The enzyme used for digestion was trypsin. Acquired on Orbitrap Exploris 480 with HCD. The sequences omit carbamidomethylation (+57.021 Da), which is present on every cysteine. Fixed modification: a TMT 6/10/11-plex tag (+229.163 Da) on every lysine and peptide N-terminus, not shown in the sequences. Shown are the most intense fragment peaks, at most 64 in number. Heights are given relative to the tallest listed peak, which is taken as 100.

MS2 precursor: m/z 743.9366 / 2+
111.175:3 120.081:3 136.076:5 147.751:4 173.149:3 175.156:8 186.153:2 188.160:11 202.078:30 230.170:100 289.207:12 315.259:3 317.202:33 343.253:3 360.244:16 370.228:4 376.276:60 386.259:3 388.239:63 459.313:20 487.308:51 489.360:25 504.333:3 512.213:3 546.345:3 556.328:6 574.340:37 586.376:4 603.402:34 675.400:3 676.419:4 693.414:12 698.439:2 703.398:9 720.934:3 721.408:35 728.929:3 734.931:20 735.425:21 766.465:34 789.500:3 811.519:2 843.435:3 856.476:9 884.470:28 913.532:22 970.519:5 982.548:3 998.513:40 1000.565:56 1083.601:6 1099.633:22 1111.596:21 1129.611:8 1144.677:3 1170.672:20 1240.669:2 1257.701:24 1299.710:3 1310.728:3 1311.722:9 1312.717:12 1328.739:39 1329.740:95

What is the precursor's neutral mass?
From (m/z − 1.00728) × 2 we get 1485.859 Da.

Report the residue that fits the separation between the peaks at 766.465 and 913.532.
With a residue mass of 147.068, phenylalanine (F) matches the gap of 147.067.

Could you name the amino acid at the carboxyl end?
Lysine [K].

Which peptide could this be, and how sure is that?
SAVSFYNLK
Confidence: firm

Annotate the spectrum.
120.081 -> immonium F; 136.076 -> immonium Y; 230.170 -> tag ion; 289.207 -> a1; 317.202 -> b1; 360.244 -> a2; 370.228 -> b2-18; 376.276 -> y1; 388.239 -> b2; 459.313 -> a3; 487.308 -> b3; 489.360 -> y2; 512.213 -> SFYN internal; 546.345 -> a4; 556.328 -> b4-18; 574.340 -> b4; 586.376 -> y3-17; 603.402 -> y3; 693.414 -> a5; 703.398 -> b5-18; 721.408 -> b5; 734.931 -> precursor-18^2; 735.425 -> precursor-17^2; 766.465 -> y4; 856.476 -> a6; 884.470 -> b6; 913.532 -> y5; 970.519 -> a7; 982.548 -> y6-18; 998.513 -> b7; 1000.565 -> y6; 1083.601 -> a8; 1099.633 -> y7; 1111.596 -> b8; 1170.672 -> y8

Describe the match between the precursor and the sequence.
The calculated m/z is 743.9371, so the error is -0.7 ppm.

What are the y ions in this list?
y1, y2, y3, y4, y5, y6, y7 and y8.

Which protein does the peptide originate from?
Phenylalanine--tRNA ligase beta subunit (pheT, A0AAD1DVN0, Chryseobacterium indologenes), residues 616 to 624.